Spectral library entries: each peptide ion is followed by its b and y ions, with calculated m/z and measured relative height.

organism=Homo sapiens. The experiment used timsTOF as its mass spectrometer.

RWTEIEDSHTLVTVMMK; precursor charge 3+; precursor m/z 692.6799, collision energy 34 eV
<pre>
pk 278.153 73 = y2
pk 409.194 65 = y3
pk 508.262 70 = y4
pk 573.278 62 = b4
pk 573.804 85 = y10(2+)
pk 577.765 99 = b9(2+)
pk 609.310 56 = y5
pk 628.289 100 = b10(2+)
pk 686.362 70 = b5
pk 708.378 59 = y6
pk 734.365 66 = b12(2+)
pk 821.462 20 = y7
pk 834.423 63 = b14(2+)
pk 899.943 54 = b15(2+)
pk 922.510 44 = y8
pk 930.432 18 = b7
pk 1017.464 37 = b8
</pre>

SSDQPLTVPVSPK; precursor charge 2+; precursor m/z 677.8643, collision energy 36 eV
<pre>
pk 290.098 30 = b3
pk 331.198 9 = y3
pk 418.157 65 = b4
pk 430.266 22 = y4
pk 515.210 14 = b5
pk 527.319 100 = y5
pk 626.387 43 = y6
pk 628.294 38 = b6
pk 727.435 74 = y7
pk 729.341 22 = b7
pk 828.410 18 = b8
pk 840.519 23 = y8
pk 925.463 33 = b9
pk 937.572 25 = y9
pk 1065.630 24 = y10
</pre>

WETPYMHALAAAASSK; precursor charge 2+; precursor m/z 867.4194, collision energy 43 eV
<pre>
pk 316.129 78 = b2
pk 321.177 100 = y3
pk 417.177 49 = b3
pk 463.251 11 = y5
pk 677.293 87 = b5
pk 718.409 74 = y8
pk 789.446 55 = y9
pk 926.505 11 = y10
pk 1057.546 59 = y11
pk 1200.551 33 = b10
pk 1413.662 54 = b13
</pre>

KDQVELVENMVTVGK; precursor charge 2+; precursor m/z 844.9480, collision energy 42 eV
<pre>
pk 303.203 53 = y3
pk 372.188 60 = b3
pk 404.250 100 = y4
pk 471.256 65 = b4
pk 503.319 57 = y5
pk 600.299 21 = b5
pk 634.359 68 = y6
pk 713.383 80 = b6
pk 748.402 32 = y7
pk 812.451 41 = b7
pk 877.445 68 = y8
pk 941.494 61 = b8
pk 976.513 46 = y9
pk 1055.537 53 = b9
pk 1089.597 19 = y10
pk 1186.577 22 = b10
pk 1218.640 39 = y11
pk 1285.646 39 = b11
pk 1386.693 23 = b12
pk 1445.767 8 = y13
</pre>

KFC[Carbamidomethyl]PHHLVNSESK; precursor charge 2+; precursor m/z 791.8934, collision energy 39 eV
<pre>
pk 436.201 78 = b3
pk 450.219 60 = y4
pk 564.262 92 = y5
pk 663.331 55 = y6
pk 670.313 100 = b5
pk 913.474 61 = y8
pk 1147.585 30 = y10
</pre>

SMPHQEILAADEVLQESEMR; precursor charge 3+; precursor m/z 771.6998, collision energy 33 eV
<pre>
pk 468.734 80 = b8(2+)
pk 504.253 78 = b9(2+)
pk 581.250 81 = b5
pk 651.277 58 = y5
pk 661.806 79 = b12(2+)
pk 711.340 100 = b13(2+)
pk 779.335 55 = y6
pk 892.419 36 = y7
pk 936.461 42 = b8
pk 1004.470 11 = b18(2+)
pk 1007.498 100 = b9
pk 1078.535 74 = b10
pk 1193.562 28 = b11
</pre>